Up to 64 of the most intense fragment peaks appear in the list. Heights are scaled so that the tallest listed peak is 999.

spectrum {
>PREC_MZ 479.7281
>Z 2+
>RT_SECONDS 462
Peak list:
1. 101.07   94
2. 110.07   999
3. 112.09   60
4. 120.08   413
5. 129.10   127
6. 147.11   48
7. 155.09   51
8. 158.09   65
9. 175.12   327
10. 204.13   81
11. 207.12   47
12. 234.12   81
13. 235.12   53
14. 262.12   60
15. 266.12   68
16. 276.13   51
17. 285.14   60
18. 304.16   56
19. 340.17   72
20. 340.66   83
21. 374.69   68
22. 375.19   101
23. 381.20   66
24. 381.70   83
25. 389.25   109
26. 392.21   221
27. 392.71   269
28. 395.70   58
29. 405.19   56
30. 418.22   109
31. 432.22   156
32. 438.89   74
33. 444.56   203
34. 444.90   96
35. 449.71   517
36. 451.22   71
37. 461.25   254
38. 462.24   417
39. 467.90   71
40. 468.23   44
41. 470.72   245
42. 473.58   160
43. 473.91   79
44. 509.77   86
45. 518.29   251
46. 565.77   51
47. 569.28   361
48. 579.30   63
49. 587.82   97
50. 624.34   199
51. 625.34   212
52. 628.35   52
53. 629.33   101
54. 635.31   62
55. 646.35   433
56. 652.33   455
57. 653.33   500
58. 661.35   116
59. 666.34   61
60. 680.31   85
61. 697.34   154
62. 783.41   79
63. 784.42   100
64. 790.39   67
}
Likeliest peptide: GGFQHQER
Match probability: 99%
Molecular formula: C40H59N15O13
Bonds covered: 6 of 7
Source protein: Pseudouridine synthase (Amuc_0242, B2UMD6)
Termini: one end was not made by the enzyme
Assigned peaks:
175.12	y(1) +R
304.16	y(2) +E
432.22	y(3) +Q
569.28	y(4) +H
285.14	y(4)++
697.34	y(5) +Q
451.22	y(7)++ +GF
262.12	b(3) +GGF
158.09	y(1)-NH3
276.13	y(4)-H2O++
680.31	y(5)-NH3
340.17	y(5)-H2O++
340.66	y(5)-NH3++
234.12	a(3)
470.72	precursor-H2O++
101.07	imm. Q
110.07	imm. H
112.09	imm. R-NH3
120.08	imm. F

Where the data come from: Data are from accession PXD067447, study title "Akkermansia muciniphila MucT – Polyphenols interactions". Sampled organism(s): Akkermansia muciniphila ATCC BAA-835. Proteolytic enzyme: trypsin. Fragment spectra were generated by HCD and measured on Orbitrap Exploris 480.